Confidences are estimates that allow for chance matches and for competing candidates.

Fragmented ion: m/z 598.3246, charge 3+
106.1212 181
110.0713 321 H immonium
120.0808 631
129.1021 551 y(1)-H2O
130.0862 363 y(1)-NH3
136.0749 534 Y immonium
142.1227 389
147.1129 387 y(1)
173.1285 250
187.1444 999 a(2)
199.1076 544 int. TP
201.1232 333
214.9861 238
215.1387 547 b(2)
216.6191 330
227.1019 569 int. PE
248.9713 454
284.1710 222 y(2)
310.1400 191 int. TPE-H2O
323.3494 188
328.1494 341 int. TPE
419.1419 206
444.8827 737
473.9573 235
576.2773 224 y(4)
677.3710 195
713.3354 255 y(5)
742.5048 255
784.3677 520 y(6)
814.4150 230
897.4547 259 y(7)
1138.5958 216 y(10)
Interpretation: ITPETIGALIAHYEHK
ID confidence: very high, 99%
Other candidates: none
Calculated monoisotopic mass: 1791.9519 Da
Error: +0.0 ppm
Backbone bonds with an ion: 8 of 15
Species: Anncaliia algerae
Neutral mass: 1791.952 Da
Order not shown by the fragments: I1-T2, P3-I6, G7-L9, Y13-E14

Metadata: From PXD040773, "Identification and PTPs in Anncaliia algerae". The origin of the sample is Anncaliia algerae. The protease here was trypsin. The measurements used Q Exactive HF as the mass spectrometer and HCD for fragmentation.